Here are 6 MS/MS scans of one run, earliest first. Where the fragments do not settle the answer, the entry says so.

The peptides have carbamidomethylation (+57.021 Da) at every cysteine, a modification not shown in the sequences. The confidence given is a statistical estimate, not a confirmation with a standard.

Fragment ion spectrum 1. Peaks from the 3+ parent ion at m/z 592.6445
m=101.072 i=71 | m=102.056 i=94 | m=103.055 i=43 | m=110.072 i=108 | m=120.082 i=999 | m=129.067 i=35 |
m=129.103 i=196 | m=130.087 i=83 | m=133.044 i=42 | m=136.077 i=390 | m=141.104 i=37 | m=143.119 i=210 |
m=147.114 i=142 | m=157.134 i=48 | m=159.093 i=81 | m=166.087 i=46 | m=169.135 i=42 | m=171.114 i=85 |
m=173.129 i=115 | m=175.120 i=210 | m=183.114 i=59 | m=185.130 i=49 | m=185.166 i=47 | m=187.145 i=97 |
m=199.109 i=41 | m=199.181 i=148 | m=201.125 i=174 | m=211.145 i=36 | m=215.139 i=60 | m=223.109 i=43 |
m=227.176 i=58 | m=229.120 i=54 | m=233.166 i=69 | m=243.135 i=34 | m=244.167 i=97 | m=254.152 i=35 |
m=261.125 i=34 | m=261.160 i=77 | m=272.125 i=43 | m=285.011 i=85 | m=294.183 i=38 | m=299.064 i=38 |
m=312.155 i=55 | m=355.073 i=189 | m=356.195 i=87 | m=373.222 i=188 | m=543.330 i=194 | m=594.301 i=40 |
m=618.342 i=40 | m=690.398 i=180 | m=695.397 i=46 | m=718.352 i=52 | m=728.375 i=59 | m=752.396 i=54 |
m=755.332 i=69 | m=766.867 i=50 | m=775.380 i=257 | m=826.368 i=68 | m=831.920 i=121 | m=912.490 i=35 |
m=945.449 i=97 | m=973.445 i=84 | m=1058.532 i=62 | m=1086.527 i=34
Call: ILNNYDAFLFGIPTR with a sodium ion in place of a proton (+21.982 Da) (unlocalised), 90%
Labelled peaks: 120.082 = imm. F, 136.077 = imm. Y, 143.119 = internal-GI-CO, 171.114 = internal-GI, 175.120 = y1, 199.109 = internal-PT, 199.181 = a2, 211.145 = internal-IP, 227.176 = b2, 233.166 = internal-FL-CO, 261.160 = internal-FL, 356.195 = y3-NH3, 373.222 = y3, 543.330 = y5, 690.398 = y6, 718.352 = y12++, 755.332 = b6, 766.867 = y13-NH3++, 775.380 = y13++, 826.368 = b7, 831.920 = y14++, 945.449 = a8, 973.445 = b8, 1058.532 = a9, 1086.527 = b9

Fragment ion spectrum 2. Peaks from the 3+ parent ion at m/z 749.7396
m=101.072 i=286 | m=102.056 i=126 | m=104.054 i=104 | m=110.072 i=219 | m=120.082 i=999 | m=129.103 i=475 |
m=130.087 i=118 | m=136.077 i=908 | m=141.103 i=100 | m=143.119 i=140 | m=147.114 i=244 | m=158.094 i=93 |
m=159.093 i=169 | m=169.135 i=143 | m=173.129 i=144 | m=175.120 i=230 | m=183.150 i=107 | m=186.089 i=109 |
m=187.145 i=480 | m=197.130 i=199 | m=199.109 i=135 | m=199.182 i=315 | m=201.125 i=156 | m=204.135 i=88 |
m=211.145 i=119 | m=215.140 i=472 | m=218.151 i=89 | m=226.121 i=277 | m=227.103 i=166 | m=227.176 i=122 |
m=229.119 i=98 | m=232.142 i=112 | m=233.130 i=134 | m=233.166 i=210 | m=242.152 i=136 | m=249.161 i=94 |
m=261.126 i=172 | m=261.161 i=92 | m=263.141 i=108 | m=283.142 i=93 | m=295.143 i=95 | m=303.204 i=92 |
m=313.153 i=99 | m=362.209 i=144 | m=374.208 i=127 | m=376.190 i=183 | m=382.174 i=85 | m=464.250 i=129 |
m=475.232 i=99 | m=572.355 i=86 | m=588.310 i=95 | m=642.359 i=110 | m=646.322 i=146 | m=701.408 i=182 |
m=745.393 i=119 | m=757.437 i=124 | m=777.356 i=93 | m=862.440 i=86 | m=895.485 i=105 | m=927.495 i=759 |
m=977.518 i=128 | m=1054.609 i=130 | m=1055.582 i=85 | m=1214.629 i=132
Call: TLFAPYLPQSSLPELINEGR selected as M+2, 90%
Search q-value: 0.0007
Labelled peaks: 101.072 = imm. Q, 102.056 = imm. E, 120.082 = imm. F, 136.077 = imm. Y, 158.094 = y1-NH3, 173.129 = internal-SL-CO, 175.120 = y1, 183.150 = internal-LP-CO, 187.145 = a2, 197.130 = b2-H2O, 199.109 = internal-PE-CO, 199.182 = internal-LI-CO, 201.125 = internal-SL, 211.145 = internal-LP, 215.140 = b2, 226.121 = internal-PQ, 227.103 = internal-PE, 227.176 = internal-LI, 232.142 = y2, 233.130 = internal-PY-CO, 233.166 = internal-LF-CO, 261.126 = internal-PY, 261.161 = internal-LF, 295.143 = internal-PQS-H2O, 313.153 = internal-PQS, 362.209 = b3, 374.208 = internal-PYL, 464.250 = y8++, 475.232 = y4, 588.310 = y5, 927.495 = y8

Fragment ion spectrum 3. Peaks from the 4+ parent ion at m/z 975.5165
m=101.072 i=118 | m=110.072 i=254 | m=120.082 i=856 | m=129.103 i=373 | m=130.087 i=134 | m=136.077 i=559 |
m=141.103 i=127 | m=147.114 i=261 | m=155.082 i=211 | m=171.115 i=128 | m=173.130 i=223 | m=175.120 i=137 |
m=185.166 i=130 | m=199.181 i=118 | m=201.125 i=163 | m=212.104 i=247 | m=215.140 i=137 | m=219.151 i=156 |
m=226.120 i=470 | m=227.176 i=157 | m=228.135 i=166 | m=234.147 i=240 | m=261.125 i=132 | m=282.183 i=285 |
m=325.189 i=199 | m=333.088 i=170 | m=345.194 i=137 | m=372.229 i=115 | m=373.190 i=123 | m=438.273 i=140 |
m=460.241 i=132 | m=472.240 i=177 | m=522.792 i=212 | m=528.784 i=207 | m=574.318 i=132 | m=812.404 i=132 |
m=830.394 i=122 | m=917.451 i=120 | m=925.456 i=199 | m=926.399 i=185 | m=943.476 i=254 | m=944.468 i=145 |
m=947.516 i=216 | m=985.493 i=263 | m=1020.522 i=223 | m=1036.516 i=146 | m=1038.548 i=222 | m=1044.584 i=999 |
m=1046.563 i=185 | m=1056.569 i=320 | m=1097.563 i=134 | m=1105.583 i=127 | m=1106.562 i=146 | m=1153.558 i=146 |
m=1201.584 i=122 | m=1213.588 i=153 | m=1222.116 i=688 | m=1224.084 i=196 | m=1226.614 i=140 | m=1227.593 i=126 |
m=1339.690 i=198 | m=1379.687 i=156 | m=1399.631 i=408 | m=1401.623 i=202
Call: LSTTDTPNLLIVSVPGAFTPTCTESHLPPYLENLAK selected as M+2, 90%
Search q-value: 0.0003
Labelled peaks: 110.072 = imm. H, 120.082 = imm. F, 129.103 = y1-H2O, 130.087 = y1-NH3, 136.077 = imm. Y, 147.114 = y1, 155.082 = internal-PG, 173.130 = a2, 199.181 = internal-LL-CO, 201.125 = b2, 212.104 = internal-PN, 226.120 = internal-PGA, 227.176 = internal-LL, 228.135 = internal-NL, 261.125 = internal-PY, 325.189 = internal-PNL, 373.190 = internal-PGAF, 438.273 = internal-PNLL, 522.792 = y9++, 574.318 = y5, 830.394 = b8, 925.456 = b9-H2O, 943.476 = b9, 947.516 = y8, 985.493 = y17++, 1038.548 = b10-H2O, 1044.584 = y9, 1056.569 = b10, 1213.588 = y22-NH3++, 1222.116 = y22++

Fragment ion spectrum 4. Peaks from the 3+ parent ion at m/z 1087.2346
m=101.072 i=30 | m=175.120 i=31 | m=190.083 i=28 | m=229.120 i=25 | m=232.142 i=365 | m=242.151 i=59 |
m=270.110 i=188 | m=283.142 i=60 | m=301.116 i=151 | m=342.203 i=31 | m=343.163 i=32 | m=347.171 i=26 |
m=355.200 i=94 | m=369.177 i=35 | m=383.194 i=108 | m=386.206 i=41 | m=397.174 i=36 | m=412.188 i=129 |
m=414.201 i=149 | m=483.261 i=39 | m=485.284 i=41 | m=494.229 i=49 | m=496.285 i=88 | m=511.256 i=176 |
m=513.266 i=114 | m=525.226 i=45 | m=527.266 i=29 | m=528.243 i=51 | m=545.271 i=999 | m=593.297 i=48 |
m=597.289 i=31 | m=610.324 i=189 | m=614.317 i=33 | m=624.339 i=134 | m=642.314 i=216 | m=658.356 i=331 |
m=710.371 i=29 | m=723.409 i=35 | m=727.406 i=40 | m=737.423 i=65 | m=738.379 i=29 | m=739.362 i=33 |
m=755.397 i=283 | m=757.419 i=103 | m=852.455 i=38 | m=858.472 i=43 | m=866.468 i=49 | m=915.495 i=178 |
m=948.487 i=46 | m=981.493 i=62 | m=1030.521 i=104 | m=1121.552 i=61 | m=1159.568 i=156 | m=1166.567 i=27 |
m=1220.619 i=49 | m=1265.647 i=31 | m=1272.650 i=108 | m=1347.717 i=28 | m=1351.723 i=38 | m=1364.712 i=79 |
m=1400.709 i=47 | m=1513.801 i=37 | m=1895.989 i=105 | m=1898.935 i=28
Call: N(deam)GQLVEIPANEVVPGDILQLEDGTVIPTDGR, 90% / NGQ(deam)LVEIPANEVVPGDILQLEDGTVIPTDGR, 5%
The site of the modification is ambiguous.
Labelled peaks, taking the likeliest candidate: 101.072 = imm. Q, 175.120 = y1, 229.120 = internal-VE, 232.142 = y2, 242.151 = internal-QL, 270.110 = internal-PGD, 283.142 = internal-PAN, 301.116 = b3, 342.203 = internal-LVE, 343.163 = internal-NEV, 347.171 = y3, 369.177 = internal-VPGD, 383.194 = internal-PGDI, 386.206 = a4, 397.174 = b4-NH3, 412.188 = internal-PANE, 414.201 = b4, 511.256 = internal-PANEV, 513.266 = b5, 527.266 = y5-H2O, 528.243 = y5-NH3, 545.271 = y5, 610.324 = internal-PANEVV, 614.317 = a6, 624.339 = internal-PGDILQ, 642.314 = b6, 658.356 = y6, 727.406 = a7, 738.379 = b7-NH3, 755.397 = b7, 757.419 = y7, 852.455 = b8, 858.472 = y8, 915.495 = y9, 948.487 = y18++, 1030.521 = y10, 1159.568 = y11, 1166.567 = b11, 1265.647 = b12, 1272.650 = y12, 1364.712 = b13, 1400.709 = y13, 1513.801 = y14, 1895.989 = y18

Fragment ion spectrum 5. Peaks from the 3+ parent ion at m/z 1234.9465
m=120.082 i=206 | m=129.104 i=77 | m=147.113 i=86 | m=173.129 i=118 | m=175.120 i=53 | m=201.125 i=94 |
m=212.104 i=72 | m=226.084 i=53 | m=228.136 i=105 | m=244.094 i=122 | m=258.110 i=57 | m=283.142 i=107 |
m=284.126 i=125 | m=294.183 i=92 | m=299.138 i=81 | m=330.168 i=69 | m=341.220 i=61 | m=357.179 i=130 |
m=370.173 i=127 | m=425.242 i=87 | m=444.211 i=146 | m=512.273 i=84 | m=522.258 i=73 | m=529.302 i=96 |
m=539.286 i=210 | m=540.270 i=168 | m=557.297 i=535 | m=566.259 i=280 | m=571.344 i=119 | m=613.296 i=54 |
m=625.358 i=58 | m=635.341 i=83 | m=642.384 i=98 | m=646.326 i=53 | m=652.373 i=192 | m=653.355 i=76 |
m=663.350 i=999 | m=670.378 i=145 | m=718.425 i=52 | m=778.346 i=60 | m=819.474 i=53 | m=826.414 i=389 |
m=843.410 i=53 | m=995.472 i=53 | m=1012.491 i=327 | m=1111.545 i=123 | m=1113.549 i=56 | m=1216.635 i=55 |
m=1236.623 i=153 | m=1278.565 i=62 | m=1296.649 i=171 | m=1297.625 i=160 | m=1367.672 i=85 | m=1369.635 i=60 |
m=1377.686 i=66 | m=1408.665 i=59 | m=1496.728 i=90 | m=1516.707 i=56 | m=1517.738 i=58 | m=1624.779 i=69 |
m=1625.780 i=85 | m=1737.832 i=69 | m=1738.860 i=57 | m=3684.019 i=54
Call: TVENLIPADPANPDSTESLIQEAGQVWYPNSAFK selected as M+1, 60% / TVENLIPADPAN(deam)PDSTESLIQEAGQVWYPNSAFK, 30%
The 1 Da shift has two readings: isotope or deamidation.
Labelled peaks, taking the likeliest candidate: 120.082 = imm. F, 129.104 = y1-H2O, 147.113 = y1, 173.129 = a2, 201.125 = b2, 212.104 = internal-NP, 226.084 = internal-EN-H2O, 228.136 = internal-NL, 244.094 = internal-EN, 258.110 = internal-QE, 283.142 = internal-PAN, 284.126 = internal-PAD, 294.183 = y2, 299.138 = internal-PNS, 330.168 = b3, 341.220 = internal-NLI, 357.179 = internal-ENL, 370.173 = internal-PNSA, 444.211 = b4, 529.302 = a5, 539.286 = b5-H2O, 540.270 = b5-NH3, 557.297 = b5, 566.259 = internal-PADPAN, 642.384 = a6, 646.326 = y6-NH3, 652.373 = b6-H2O, 653.355 = b6-NH3, 663.350 = y6, 670.378 = b6, 826.414 = y7, 995.472 = y8-NH3, 1012.491 = y8, 1111.545 = y9, 1296.649 = y11, 1367.672 = y12, 1496.728 = y13, 1516.707 = y28++, 1517.738 = b15-NH3, 1624.779 = y14, 1625.780 = y14 isotope

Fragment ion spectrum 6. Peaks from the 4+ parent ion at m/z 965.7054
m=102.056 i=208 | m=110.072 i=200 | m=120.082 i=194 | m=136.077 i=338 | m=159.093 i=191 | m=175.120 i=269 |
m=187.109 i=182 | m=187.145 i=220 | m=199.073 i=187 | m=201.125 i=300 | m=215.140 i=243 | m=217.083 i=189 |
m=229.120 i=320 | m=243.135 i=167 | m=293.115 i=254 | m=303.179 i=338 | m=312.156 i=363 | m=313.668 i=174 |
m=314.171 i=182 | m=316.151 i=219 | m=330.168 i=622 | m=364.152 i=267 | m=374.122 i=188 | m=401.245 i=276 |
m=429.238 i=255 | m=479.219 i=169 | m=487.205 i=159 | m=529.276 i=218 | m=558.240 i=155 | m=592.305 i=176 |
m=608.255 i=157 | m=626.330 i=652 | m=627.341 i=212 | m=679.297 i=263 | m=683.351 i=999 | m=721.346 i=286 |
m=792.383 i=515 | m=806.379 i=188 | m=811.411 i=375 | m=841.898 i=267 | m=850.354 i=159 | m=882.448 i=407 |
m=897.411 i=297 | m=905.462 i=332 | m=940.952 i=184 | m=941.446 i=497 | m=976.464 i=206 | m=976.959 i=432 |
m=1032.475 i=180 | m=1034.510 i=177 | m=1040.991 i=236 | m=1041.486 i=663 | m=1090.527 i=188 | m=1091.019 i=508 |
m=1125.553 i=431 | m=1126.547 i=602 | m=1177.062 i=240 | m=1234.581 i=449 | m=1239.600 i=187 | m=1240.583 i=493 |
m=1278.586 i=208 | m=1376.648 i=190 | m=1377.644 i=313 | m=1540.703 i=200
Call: ITDVYEALEEDIDTAVEAAQAAYHN(deam)GWAQGPPEQR selected as M+1, 90%
Labelled peaks: 102.056 = imm. E, 110.072 = imm. H, 136.077 = imm. Y, 159.093 = imm. W, 175.120 = y1, 187.145 = a2, 199.073 = internal-TD-H2O, 201.125 = internal-DI-CO, 215.140 = b2, 217.083 = internal-TD, 229.120 = internal-DI, 243.135 = internal-LE, 293.115 = internal-YE, 303.179 = y2, 312.156 = b3-H2O, 313.668 = y5++, 314.171 = internal-EAL, 316.151 = internal-TDV, 330.168 = b3, 364.152 = internal-YEA, 374.122 = internal-EED, 401.245 = a4, 429.238 = b4, 479.219 = internal-TDVY, 487.205 = internal-LEED, 529.276 = y4, 592.305 = b5, 626.330 = y5, 683.351 = y6, 721.346 = b6, 792.383 = b7, 806.379 = y14++, 811.411 = y7, 841.898 = y15++, 882.448 = y8, 897.411 = y16-NH3++, 905.462 = b8, 941.446 = y17++, 976.959 = y18++, 1032.475 = y19-H2O++, 1034.510 = b9, 1041.486 = y19++, 1091.019 = y20++, 1125.553 = y10, 1126.547 = y21++, 1177.062 = y22++, 1234.581 = y23++, 1240.583 = y11, 1278.586 = b11, 1377.644 = y12, 1540.703 = y13

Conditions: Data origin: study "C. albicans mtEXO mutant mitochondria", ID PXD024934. The origin of the sample is Candida albicans. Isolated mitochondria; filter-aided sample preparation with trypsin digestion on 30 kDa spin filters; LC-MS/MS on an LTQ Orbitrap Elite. Protease: trypsin. Setup: LTQ Orbitrap Elite, HCD.